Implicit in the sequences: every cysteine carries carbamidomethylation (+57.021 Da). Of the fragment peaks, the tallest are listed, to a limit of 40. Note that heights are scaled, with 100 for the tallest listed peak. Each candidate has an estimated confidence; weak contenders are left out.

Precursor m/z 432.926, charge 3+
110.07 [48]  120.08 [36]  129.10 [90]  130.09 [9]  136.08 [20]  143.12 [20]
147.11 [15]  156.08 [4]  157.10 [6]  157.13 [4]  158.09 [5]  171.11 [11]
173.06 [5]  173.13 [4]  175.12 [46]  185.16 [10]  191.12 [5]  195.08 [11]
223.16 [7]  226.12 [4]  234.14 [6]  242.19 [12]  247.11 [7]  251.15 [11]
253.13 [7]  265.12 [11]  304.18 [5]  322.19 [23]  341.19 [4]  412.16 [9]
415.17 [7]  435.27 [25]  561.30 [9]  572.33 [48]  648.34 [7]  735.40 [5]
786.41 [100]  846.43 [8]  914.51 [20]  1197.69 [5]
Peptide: VGILKPQGSLER
Reliability: very high, 99%
PTMs: none | Theoretical neutral mass: 1295.7561 Da | Matched intensity: 48% | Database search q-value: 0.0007 | Precursor neutral mass: 1295.756 Da
What each peak is: {"129.10": "a2", "143.12": "internal-GI-CO", "157.10": "b2", "158.09": "y1-NH3", "171.11": "internal-GI", "175.12": "y1", "226.12": "internal-PQ", "242.19": "a3", "561.30": "y5", "786.41": "y7", "914.51": "y8", "1197.69": "y11"}

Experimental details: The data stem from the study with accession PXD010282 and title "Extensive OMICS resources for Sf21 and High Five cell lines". The study's record names Spodoptera frugiperda and Trichoplusia ni. The sample: strain: Sf21; material: cells; extract: tryptic peptides, high pH reversed-phase prefractionated; method: MaxQuant Andromeda peak list, HCD FTMS. Enzyme: trypsin. Fragment peaks have been charge-reduced to 1+ wherever their charge could be determined.